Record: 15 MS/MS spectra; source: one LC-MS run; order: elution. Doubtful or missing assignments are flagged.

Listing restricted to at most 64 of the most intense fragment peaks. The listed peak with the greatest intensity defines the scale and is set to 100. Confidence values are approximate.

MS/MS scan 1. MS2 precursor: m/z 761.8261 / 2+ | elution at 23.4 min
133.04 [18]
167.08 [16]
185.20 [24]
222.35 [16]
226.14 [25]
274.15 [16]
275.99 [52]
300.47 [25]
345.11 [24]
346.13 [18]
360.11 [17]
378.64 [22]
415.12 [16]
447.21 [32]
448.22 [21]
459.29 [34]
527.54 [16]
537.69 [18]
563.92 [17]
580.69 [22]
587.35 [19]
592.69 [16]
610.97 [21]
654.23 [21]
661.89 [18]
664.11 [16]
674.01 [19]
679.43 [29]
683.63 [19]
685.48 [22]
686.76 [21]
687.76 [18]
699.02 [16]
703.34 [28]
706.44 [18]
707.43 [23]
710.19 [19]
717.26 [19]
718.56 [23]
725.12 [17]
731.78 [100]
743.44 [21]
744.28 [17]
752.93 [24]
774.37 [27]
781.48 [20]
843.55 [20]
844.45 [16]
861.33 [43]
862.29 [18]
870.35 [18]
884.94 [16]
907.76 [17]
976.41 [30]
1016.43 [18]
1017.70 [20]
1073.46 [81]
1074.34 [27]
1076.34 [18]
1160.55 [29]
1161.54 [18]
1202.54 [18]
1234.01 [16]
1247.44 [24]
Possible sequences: unidentified

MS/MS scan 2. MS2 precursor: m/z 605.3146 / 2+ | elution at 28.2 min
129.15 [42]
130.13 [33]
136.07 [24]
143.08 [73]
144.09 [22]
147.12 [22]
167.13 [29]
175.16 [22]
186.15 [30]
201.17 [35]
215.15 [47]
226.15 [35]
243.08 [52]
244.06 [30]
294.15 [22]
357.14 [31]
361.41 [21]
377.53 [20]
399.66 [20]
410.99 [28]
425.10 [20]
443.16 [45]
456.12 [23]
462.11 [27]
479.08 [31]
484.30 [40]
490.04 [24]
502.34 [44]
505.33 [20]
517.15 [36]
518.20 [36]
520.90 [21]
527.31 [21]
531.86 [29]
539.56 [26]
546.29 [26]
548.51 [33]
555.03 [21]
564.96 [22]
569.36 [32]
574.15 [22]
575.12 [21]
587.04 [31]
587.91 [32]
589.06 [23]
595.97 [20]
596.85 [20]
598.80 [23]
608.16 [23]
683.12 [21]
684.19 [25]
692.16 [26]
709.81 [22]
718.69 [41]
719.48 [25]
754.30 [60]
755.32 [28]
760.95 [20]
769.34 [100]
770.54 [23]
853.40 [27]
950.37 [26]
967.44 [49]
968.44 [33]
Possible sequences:
* LENVANHVE(cam)K (prob. 40%)
* LENVANH(cam)VEK (prob. 30%)
* something else (prob. 30%)
The peaks do not settle the modification site.
Labelled peaks (best match): 147.12 [y1 +K] | 569.36 [y4 +HVE(cam)] | 754.30 [y6 +AN] | 853.40 [y7 +V] | 967.44 [y8 +N] | 484.30 [y8++] | 243.08 [b2 +LE] | 357.14 [b3 +N] | 456.12 [b4 +V] | 527.31 [b5 +A] | 129.15 [y1-H2O] | 215.15 [a2] | 755.32 [y6 isotope] | 968.44 [y8 isotope]

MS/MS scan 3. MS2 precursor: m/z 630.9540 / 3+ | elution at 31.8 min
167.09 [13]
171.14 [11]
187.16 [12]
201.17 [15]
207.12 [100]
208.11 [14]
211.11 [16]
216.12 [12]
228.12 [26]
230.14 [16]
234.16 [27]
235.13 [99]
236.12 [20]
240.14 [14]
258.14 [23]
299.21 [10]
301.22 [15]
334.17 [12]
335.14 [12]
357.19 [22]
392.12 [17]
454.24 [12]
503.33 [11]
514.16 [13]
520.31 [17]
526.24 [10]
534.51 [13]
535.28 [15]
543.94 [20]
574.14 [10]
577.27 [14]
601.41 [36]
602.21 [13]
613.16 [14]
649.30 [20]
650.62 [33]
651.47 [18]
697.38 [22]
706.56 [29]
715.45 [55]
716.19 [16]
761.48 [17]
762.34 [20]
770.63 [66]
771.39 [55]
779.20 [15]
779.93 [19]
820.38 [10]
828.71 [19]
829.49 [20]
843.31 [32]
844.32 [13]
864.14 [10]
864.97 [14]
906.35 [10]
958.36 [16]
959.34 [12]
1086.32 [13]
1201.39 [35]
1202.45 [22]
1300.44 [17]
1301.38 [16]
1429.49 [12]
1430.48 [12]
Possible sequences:
* YAVQEVDQDH(cam)EQGTSK (prob. 55%)
* YAVQEVDQDHE(cam)QGTSK (prob. 15%)
* something else (prob. 30%)
The peaks do not settle the modification site.
Labelled peaks (best match): 234.16 [y2 +SK] | 335.14 [y3 +T] | 392.12 [y4 +G] | 520.31 [y5 +Q] | 649.30 [y6 +E] | 843.31 [y7 +H(cam)] | 958.36 [y8 +D] | 543.94 [y9++ +Q] | 1201.39 [y10 +D] | 601.41 [y10++] | 1300.44 [y11 +V] | 650.62 [y11++] | 1429.49 [y12 +E] | 715.45 [y12++] | 235.13 [b2 +YA] | 334.17 [b3 +V] | 829.49 [b14++] | 216.12 [y2-H2O] | 207.12 [a2] | 779.20 [y13++ or b13++] | 844.32 [y7 isotope] | 959.34 [y8 isotope] | 1202.45 [y10 isotope] | 1301.38 [y11 isotope] | 1430.48 [y12 isotope]

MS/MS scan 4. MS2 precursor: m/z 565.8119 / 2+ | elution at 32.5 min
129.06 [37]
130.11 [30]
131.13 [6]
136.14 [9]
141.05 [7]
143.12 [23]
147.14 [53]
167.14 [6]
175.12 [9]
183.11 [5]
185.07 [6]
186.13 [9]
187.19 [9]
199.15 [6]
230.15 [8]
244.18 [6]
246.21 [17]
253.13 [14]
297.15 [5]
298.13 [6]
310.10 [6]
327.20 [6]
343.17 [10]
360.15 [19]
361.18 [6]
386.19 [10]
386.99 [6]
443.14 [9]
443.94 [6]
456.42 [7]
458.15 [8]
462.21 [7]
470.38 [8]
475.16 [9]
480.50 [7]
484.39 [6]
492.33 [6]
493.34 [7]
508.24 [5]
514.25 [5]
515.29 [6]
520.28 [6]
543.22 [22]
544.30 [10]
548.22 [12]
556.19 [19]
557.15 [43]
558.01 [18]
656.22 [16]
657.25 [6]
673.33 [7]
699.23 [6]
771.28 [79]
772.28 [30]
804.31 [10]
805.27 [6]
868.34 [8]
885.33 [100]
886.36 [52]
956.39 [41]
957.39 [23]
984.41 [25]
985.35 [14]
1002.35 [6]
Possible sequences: unassigned

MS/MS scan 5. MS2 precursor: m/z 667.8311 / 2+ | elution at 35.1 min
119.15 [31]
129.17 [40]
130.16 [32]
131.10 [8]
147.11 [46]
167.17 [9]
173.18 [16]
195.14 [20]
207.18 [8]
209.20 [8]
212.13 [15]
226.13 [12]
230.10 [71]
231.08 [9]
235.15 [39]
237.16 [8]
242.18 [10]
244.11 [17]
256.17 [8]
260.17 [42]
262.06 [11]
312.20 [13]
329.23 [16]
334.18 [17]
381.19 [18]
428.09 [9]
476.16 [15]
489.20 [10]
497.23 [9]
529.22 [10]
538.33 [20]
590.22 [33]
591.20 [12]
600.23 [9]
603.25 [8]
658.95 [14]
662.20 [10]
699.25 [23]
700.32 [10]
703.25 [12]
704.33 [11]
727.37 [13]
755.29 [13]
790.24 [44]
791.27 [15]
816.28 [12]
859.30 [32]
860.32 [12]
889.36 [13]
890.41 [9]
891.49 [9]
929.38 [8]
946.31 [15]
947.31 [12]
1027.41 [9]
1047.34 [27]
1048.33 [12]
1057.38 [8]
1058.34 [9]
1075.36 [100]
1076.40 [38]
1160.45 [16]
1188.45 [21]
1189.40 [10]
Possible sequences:
* SD(cam)QSRLDSELK (prob. 40%)
* (cam)-SDQSRLDSELK (prob. 25%)
* something else (prob. 35%)
The peaks do not settle the modification site.
Labelled peaks (best match): 147.11 [y1 +K] | 260.17 [y2 +L] | 476.16 [y4 +SE] | 591.20 [y5 +D] | 704.33 [y6 +L] | 859.30 [b7] | 946.31 [b8 +S] | 1188.45 [b10 +EL] | 1057.38 [b9-H2O] | 1058.34 [b9-NH3] | 603.25 [a5] | 1047.34 [a9] | 1160.45 [a10] | 538.33 [y9++ or b9++] | 929.38 [y8-H2O or b8-NH3] | 1075.36 [b9 or y9] | 658.95 [p-H2O++] | 1189.40 [b10 isotope]

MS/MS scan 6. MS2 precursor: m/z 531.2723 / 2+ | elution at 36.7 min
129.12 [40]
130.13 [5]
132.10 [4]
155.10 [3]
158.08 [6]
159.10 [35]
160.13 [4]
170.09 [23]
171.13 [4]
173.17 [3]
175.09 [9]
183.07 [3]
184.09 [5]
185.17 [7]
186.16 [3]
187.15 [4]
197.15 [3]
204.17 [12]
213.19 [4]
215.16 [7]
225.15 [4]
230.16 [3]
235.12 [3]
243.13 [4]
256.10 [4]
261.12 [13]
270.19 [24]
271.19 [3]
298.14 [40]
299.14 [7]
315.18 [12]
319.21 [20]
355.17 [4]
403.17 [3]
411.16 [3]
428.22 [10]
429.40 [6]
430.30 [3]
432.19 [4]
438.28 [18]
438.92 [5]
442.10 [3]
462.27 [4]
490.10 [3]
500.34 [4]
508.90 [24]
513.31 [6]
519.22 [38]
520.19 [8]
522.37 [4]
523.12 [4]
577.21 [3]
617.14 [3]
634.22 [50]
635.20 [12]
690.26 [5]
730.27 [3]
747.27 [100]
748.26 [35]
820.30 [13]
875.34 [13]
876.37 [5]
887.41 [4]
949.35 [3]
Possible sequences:
* WKIDGTE(cam)R (prob. 70%)
* something else (prob. 30%)
Labelled peaks: 175.09 [y1 +R] | 462.27 [y3 +TE(cam)] | 519.22 [y4 +G] | 634.22 [y5 +D] | 747.27 [y6 +I] | 875.34 [y7 +K] | 438.28 [y7++] | 315.18 [b2 +WK] | 428.22 [b3 +I] | 887.41 [b7] | 158.08 [y1-NH3] | 730.27 [y6-NH3] | 298.14 [b2-NH3] | 411.16 [b3-NH3] | 520.19 [y4 isotope] | 635.20 [y5 isotope] | 748.26 [y6 isotope] | 876.37 [y7 isotope]

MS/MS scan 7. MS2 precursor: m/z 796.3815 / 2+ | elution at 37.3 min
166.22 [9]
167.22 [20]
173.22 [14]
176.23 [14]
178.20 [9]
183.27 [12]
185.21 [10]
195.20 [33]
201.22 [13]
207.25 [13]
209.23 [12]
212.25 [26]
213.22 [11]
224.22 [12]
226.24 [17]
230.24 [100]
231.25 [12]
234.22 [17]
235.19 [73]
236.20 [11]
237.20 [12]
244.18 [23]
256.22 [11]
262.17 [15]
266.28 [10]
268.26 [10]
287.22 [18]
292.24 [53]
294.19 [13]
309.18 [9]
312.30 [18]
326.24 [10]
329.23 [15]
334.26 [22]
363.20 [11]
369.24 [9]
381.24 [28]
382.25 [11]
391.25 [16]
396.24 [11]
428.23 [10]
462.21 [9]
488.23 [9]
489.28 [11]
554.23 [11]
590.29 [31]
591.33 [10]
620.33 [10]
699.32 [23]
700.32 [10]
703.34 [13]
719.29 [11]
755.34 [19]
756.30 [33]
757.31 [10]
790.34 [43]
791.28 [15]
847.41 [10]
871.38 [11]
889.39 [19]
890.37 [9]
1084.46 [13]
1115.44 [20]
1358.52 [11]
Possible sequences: no reliable match

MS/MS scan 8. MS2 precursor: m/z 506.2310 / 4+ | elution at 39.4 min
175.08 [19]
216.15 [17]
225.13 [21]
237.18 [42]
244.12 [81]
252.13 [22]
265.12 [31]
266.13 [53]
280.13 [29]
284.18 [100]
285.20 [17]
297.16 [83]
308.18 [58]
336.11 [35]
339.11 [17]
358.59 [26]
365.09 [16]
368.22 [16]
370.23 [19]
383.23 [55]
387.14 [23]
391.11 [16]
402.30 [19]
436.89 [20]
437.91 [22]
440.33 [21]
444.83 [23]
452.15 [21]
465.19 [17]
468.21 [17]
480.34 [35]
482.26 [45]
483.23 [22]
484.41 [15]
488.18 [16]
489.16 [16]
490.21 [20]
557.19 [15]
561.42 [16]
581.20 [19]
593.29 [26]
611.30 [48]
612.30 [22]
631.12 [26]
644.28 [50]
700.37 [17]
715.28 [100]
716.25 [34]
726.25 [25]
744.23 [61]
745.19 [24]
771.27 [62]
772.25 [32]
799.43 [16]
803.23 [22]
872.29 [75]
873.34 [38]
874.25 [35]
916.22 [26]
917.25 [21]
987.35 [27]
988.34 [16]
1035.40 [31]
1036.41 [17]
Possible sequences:
* AD(cam)YESHNLYTC(cam)EVVHK (prob. 30%)
* ADYE(cam)SHNLYTC(cam)EVVHK (prob. 15%)
* (cam)-ADYESHNLYTC(cam)EVVHK (prob. 15%)
* ADYESH(cam)NLYTC(cam)EVVHK (prob. 10%)
* something else (prob. 30%)
The peaks do not settle the modification site.
Labelled peaks (best match): 284.18 [y2 +HK] | 383.23 [y3 +V] | 482.26 [y4 +V] | 611.30 [y5 +E] | 771.27 [y6 +C(cam)] | 872.29 [y7 +T] | 436.89 [y7++] | 1035.40 [y8 +Y] | 700.37 [y11++ +HNL] | 744.23 [y12++ +S] | 244.12 [b2 +AD(cam)] | 437.91 [b7++] | 987.35 [b8 +L] | 266.13 [y2-H2O] | 465.19 [y4-NH3] | 593.29 [y5-H2O] | 799.43 [y13-H2O++] | 612.30 [y5 isotope] | 772.25 [y6 isotope] | 873.34 [y7 isotope] | 988.34 [b8 isotope] | 1036.41 [y8 isotope]

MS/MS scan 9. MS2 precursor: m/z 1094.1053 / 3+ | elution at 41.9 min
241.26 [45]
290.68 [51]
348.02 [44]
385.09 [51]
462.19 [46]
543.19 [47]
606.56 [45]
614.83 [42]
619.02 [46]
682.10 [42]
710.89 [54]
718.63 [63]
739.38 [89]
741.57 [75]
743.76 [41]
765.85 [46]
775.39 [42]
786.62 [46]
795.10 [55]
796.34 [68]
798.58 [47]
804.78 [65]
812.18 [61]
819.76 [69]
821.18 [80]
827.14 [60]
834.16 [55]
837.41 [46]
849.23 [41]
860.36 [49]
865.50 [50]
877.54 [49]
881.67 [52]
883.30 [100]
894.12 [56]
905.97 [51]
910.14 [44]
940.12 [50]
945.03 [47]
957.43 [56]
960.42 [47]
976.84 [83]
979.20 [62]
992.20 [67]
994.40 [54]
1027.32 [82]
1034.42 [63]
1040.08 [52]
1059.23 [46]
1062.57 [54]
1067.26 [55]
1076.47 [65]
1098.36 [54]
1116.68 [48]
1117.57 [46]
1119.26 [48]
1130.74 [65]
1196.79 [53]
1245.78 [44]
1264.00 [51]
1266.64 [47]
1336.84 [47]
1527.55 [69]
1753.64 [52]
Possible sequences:
* GGSGGSH(cam)GGGSGFGGESGGSYGGGEEASGSGGGYGGGSGK (prob. 15%)
* GGSGGSHGGGSGFGGE(cam)SGGSYGGGEEASGSGGGYGGGSGK (prob. 10%)
* GGSGGSHGGGSGFGGESGGSYGGGEE(cam)ASGSGGGYGGGSGK (prob. 5%)
* something else (prob. 70%)
The peaks do not settle the modification site.
Labelled peaks (best match): 348.02 [y4] | 462.19 [y6 +GG] | 739.38 [y9 +GGY] | 796.34 [y10 +G] | 883.30 [y11 +S] | 1098.36 [y14 +ASG] | 1527.55 [y19] | 1753.64 [b21] | 877.54 [b21++] | 905.97 [b22++ +G] | 385.09 [b6-H2O or b10++] | 1027.32 [y13 or b25++]

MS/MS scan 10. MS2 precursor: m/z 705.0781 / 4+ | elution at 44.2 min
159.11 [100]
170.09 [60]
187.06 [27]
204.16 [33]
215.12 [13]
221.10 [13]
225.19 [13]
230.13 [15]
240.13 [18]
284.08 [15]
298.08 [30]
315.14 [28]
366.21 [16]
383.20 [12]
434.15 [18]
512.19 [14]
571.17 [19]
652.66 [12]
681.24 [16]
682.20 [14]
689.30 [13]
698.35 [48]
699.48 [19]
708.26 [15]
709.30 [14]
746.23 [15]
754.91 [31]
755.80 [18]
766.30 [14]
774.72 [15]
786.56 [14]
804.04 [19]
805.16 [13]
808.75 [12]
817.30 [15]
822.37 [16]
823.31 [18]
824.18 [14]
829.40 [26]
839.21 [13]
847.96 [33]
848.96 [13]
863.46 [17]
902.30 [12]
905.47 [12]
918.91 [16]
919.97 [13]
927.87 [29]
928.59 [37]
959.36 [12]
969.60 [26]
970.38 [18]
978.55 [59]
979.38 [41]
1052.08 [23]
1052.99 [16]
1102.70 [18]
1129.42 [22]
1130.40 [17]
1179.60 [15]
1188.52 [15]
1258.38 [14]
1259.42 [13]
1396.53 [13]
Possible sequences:
* WQQGNTFTC(cam)SVLHEGLHNHHTEK(cam) (prob. 40%)
* WQQGNTFTC(cam)SVLHEGLHNHHTE(cam)K (prob. 25%)
* WQQGNTFTC(cam)SVLHEGLHNHH(cam)TEK (prob. 5%)
* something else (prob. 30%)
The peaks do not settle the modification site.
Labelled peaks (best match): 204.16 [y1 +K(cam)] | 434.15 [y3 +TE] | 571.17 [y4 +H] | 708.26 [y5 +H] | 822.37 [y6 +N] | 959.36 [y7 +H] | 1129.42 [y9 +GL] | 1258.38 [y10 +E] | 698.35 [y11++ +H] | 754.91 [y12++ +L] | 847.96 [y14++ +SV] | 927.87 [y15++ +C(cam)] | 978.55 [y16++ +T] | 1052.08 [y17++ +F] | 1102.70 [y18++ +T] | 1188.52 [y20++ +GN] | 187.06 [y1-NH3] | 298.08 [b2-NH3] | 315.14 [b2 or y2-H2O] | 159.11 [imm W] | 1130.40 [y9 isotope] | 1259.42 [y10 isotope]

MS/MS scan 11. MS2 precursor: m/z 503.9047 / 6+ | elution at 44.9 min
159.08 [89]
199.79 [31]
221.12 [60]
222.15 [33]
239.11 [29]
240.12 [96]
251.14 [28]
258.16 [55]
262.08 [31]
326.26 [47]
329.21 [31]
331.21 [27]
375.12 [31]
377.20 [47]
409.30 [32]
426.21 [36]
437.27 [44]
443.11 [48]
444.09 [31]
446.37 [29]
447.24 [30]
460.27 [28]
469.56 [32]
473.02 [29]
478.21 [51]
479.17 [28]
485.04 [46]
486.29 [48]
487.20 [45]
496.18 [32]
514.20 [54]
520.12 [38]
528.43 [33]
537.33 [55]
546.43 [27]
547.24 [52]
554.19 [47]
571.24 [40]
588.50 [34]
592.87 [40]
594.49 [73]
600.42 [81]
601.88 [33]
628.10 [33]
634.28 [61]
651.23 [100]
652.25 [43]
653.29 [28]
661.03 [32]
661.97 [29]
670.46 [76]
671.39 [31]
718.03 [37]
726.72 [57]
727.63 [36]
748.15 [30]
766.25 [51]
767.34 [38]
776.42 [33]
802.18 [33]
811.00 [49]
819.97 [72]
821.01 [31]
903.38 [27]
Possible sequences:
* EKWQQGNTFTC(cam)SVLHEGLHN(deam)HHTEK (prob. 95%)
Modifications: carbamidomethylation on C11 and deamidation on N20 | Order taken from the database: E1-K2, W3-C11, L14-L18, T23-K25
Labelled peaks: 377.20 [y3 +TEK] | 514.20 [y4 +H] | 651.23 [y5 +H] | 766.25 [y6 +N(deam)] | 903.38 [y7 +H] | 726.72 [y12++] | 776.42 [y13++ +V] | 819.97 [y14++ +S] | 258.16 [b2 +EK] | 159.08 [imm W] | 652.25 [y5 isotope]

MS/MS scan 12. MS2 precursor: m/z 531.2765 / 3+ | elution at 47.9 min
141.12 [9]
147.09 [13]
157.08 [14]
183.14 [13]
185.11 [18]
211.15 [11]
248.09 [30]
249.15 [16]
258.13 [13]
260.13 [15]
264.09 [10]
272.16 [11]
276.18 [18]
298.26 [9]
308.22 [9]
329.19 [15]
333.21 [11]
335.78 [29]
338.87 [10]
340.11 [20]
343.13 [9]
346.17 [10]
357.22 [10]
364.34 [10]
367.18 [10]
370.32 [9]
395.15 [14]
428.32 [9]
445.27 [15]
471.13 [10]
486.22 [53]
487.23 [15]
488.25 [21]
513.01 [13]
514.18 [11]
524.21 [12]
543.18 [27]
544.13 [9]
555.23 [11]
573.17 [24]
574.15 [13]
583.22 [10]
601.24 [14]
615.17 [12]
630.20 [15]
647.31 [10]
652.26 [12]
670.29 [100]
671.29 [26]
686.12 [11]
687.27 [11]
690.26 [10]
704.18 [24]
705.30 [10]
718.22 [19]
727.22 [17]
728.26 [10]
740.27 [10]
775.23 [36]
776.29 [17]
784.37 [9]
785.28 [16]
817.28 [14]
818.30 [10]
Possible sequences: not identified

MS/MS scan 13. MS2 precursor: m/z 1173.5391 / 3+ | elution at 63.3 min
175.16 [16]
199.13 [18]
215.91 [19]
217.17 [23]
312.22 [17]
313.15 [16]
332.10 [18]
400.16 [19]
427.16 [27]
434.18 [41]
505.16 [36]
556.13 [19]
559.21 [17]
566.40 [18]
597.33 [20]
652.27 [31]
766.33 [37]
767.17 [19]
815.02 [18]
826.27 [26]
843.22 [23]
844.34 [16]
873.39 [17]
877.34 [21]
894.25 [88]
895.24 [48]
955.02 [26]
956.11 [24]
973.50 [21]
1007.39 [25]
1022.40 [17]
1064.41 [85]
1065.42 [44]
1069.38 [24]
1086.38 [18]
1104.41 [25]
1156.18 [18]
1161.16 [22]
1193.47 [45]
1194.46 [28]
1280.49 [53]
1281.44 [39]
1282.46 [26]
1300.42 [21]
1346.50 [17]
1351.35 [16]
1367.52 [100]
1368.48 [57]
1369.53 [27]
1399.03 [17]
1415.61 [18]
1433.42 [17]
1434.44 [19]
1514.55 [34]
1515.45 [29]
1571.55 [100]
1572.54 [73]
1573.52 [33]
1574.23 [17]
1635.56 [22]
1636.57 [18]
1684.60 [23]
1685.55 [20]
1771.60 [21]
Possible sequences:
* GTSEDSKPTNSPVDDESSLGFSSEGIQNFASTAR picked at isotope +1 (prob. 99%)
Modifications: none | Species: Plasmodium berghei | Order taken from the database: G1-S11, P12-V13, D15-S17, G20-F21, S31-R34
Labelled peaks: 434.18 [y4] | 505.16 [y5 +A] | 652.27 [y6 +F] | 766.33 [y7 +N] | 894.25 [y8 +Q] | 1007.39 [y9 +I] | 1064.41 [y10 +G] | 1193.47 [y11 +E] | 597.33 [y11++] | 1280.49 [y12 +S] | 1367.52 [y13 +S] | 1571.55 [y15 +GF] | 1684.60 [y16 +L] | 1771.60 [y17 +S] | 1104.41 [b11] | 1300.42 [b13 +PV] | 1415.61 [b14 +D] | 1433.42 [b28++] | 1086.38 [b11-H2O] | 877.34 [y8-NH3 or y17-H2O++] | 1514.55 [y14 or y29++] | 767.17 [y7 isotope] | 895.24 [y8 isotope] | 1065.42 [y10 isotope] | 1194.46 [y11 isotope] | 1281.44 [y12 isotope] | 1368.48 [y13 isotope] | 1572.54 [y15 isotope] | 1685.55 [y16 isotope]

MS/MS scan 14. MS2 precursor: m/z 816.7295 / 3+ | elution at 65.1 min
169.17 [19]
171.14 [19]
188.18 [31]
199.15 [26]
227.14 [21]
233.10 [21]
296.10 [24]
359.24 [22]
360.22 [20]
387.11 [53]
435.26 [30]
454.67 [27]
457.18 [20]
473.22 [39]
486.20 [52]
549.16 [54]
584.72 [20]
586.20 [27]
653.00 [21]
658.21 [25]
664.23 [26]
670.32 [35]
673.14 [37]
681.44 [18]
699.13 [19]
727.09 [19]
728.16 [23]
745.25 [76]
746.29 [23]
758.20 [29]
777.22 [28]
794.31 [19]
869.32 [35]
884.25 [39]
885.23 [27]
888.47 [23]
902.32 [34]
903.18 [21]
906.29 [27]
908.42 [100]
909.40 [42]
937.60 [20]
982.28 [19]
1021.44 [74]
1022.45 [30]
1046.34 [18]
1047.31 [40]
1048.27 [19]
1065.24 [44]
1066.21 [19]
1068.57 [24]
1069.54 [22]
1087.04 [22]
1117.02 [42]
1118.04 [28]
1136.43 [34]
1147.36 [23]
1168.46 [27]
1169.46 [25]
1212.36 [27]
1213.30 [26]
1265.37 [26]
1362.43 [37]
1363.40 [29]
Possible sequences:
* NTPPTMDTDGSYFLYSK(cam)LNVK (prob. 40%)
* something else (prob. 60%)
Labelled peaks: 473.22 [y4] | 658.21 [y5 +K(cam)] | 745.25 [y6 +S] | 908.42 [y7 +Y] | 454.67 [y7++] | 1021.44 [y8 +L] | 1168.46 [y9 +F] | 584.72 [y9++] | 1068.57 [y18++] | 1117.02 [y19++ +P] | 746.29 [y6 isotope] | 909.40 [y7 isotope] | 1022.45 [y8 isotope] | 1169.46 [y9 isotope]

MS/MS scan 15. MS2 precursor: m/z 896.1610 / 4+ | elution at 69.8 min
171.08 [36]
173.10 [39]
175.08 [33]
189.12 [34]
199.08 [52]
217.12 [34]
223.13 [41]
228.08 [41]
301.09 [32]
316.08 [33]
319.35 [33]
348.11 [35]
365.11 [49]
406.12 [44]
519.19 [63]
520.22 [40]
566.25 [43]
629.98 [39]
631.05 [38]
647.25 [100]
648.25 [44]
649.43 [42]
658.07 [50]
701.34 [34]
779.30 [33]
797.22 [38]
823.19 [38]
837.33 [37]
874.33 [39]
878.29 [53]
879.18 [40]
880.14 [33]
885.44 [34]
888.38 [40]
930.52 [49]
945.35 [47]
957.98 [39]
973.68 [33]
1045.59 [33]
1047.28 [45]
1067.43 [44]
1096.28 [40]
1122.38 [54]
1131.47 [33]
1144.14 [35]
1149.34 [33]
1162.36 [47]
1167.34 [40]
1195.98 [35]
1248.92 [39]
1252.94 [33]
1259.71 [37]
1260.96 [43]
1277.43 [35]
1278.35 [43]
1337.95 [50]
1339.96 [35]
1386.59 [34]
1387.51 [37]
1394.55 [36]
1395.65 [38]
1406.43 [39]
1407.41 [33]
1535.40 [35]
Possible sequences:
* ESINSYVLSAEKEIEDTHEEDC(cam)QNIQLC(cam)AR picked at isotope +1 (prob. 90%)
Modifications: carbamidomethylation on C22 and carbamidomethylation on C28 | Species: Plasmodium berghei | Order taken from the database: E1-S2, I3-V7, S9-E15, D16-H18, C22-Q23, N24-I25, C28-A29
Labelled peaks: 175.08 [y1 +R] | 406.12 [y3 +C(cam)A] | 519.19 [y4 +L] | 647.25 [y5 +Q] | 874.33 [y7 +NI] | 1162.36 [y9 +C(cam)Q] | 1277.43 [y10 +D] | 1406.43 [y11 +E] | 1535.40 [y12 +E] | 945.35 [y15++ +DTH] | 1337.95 [y22++] | 1394.55 [y23++ +L] | 1122.38 [y28+++] | 217.12 [b2 +ES] | 228.08 [y2-H2O] | 189.12 [a2] | 648.25 [y5 isotope] | 1407.41 [y11 isotope]

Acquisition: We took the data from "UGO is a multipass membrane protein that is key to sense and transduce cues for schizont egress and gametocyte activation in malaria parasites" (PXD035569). The material is from Plasmodium berghei ANKA. The sample: strain: ANKA; material: purified gametocytes; extract: co-immunoprecipitation, on-bead trypsin digest. The enzyme used for digestion was trypsin. Instrument used: Orbitrap Fusion Lumos. Fragment m/z values are accurate only to about 0.5.